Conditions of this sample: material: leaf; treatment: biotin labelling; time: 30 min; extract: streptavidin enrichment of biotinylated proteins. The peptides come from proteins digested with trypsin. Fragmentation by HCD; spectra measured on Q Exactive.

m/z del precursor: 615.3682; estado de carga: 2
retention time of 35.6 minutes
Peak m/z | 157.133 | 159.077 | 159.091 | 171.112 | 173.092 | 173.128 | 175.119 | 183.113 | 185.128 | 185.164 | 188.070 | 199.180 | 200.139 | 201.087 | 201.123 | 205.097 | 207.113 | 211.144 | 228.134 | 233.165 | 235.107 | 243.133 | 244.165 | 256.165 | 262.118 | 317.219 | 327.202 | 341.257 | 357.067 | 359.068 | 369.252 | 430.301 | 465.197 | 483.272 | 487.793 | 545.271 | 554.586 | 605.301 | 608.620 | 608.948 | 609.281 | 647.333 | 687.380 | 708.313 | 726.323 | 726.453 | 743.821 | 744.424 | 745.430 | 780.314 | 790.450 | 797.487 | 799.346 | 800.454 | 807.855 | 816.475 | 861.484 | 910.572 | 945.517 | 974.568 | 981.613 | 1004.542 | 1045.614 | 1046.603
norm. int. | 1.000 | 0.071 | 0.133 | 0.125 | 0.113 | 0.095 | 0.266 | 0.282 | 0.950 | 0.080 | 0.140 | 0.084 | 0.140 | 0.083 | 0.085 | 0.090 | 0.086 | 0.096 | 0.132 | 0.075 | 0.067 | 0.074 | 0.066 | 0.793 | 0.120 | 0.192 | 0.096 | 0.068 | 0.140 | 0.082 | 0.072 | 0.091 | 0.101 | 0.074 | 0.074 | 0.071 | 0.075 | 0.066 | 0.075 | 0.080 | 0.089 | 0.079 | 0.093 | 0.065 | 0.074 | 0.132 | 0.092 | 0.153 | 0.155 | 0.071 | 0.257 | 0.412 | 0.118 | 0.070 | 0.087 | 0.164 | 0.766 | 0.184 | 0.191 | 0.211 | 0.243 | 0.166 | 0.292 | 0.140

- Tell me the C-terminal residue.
  Lysine, symbol K.

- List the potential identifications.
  {"ALAIANM(+15.99)VLGLK": "99%"}

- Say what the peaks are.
  317.219 is y3, 430.301 is y4, 790.450 is y7, 861.484 is y8, 974.568 is y9, 487.793 is y9^2, 1045.614 is y10, 185.128 is b2, 256.165 is b3, 369.252 is b4, 726.453 is y7-CH4SO, 797.487 is y8-CH4SO, 910.572 is y9-CH4SO, 981.613 is y10-CH4SO, 157.133 is a2, 341.257 is a4, 171.112 is int. LG

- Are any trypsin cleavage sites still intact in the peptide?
  Zero missed sites.

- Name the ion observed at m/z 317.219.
  m/z 317.219 is labelled y3, which refers to the last 3 residues (GLK), charge 1+.